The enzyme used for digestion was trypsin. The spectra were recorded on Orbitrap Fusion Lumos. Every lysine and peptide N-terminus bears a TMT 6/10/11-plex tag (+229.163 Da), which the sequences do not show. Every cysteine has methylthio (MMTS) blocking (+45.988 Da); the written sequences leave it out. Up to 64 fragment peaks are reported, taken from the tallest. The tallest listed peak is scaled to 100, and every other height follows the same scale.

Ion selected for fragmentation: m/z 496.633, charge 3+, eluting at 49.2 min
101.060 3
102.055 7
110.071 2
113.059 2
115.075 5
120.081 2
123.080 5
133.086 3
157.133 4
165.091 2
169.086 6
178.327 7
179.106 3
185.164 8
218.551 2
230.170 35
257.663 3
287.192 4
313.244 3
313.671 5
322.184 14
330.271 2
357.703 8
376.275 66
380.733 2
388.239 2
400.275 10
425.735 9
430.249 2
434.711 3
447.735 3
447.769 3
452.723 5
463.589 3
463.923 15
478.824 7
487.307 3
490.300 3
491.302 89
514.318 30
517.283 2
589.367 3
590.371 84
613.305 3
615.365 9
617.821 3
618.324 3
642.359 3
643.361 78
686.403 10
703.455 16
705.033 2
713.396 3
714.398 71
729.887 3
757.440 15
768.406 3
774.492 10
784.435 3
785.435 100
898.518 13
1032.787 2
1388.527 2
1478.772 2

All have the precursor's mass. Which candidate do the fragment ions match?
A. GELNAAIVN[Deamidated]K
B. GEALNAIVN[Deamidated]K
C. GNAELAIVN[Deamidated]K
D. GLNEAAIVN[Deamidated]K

The answer is D.

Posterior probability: 99%
Fragment assignments: 376.275: y1 | 491.302: y2 | 590.371: y3 | 703.455: y4 | 774.492: y5 | 287.192: b1 | 400.275: b2 | 514.318: b3 | 643.361: b4 | 714.398: b5 | 785.435: b6 | 898.518: b7 | 768.406: b6-NH3 | 615.365: a4 | 686.403: a5 | 757.440: a6 | 102.055: immonium E | 230.170: whole tag